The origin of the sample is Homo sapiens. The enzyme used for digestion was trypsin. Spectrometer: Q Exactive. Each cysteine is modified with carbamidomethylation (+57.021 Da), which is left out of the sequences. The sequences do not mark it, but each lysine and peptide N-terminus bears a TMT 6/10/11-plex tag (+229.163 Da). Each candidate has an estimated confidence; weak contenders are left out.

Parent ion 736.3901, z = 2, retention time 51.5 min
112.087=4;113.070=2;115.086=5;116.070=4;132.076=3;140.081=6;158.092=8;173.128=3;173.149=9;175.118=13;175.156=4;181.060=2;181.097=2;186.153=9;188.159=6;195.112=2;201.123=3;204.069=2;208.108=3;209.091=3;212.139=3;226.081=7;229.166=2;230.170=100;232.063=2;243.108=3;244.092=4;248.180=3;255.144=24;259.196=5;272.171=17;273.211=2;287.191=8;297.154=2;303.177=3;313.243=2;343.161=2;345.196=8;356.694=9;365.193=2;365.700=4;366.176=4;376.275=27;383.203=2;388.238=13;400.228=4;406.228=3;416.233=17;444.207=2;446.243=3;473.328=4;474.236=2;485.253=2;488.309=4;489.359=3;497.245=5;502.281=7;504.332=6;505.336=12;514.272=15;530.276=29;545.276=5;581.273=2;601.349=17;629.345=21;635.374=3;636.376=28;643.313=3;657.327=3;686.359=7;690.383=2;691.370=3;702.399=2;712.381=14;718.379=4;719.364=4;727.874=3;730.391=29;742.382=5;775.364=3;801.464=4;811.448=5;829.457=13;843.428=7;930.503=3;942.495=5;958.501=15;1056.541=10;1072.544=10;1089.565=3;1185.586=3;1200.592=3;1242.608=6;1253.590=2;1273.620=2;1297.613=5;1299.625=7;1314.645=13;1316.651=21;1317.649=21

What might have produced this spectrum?
GENVTVENQPR
Match confidence: 99%

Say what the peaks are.
whole tag = 230.170; b5 = 730.391; b3 = 530.276; y2-NH3 = 255.144; b4 = 629.345; y2 = 272.171; a4 = 601.349; b2 = 416.233; y4 = 514.272; b7 = 958.501; b5-H2O = 712.381; a2 = 388.238; y1 = 175.118; b6 = 829.457; b8 = 1072.544; y9 = 1056.541; b1 = 287.191; y1-NH3 = 158.092; y7 = 843.428; a3 = 502.281; int. EN-H2O = 226.081; y8 = 942.495; b6-H2O = 811.448; a1 = 259.196; y4-NH3 = 497.245; y6 = 742.382; y3 = 400.228; a6 = 801.464; int. EN = 244.092; Imm-R-NH3 = 112.087; y5 = 643.313; p-NH3^2 = 727.874; b9 = 1200.592; int. VT = 201.123; a7 = 930.503; int. VT-CO = 173.128; y10 = 1185.586; int. NQ = 243.108; a5 = 702.399; int. ENV = 343.161; y3-NH3 = 383.203; int. ENVT = 444.207

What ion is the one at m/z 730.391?
m/z 730.391 is due to b5, that is, the first 5 residues (GENVT), charge 1+.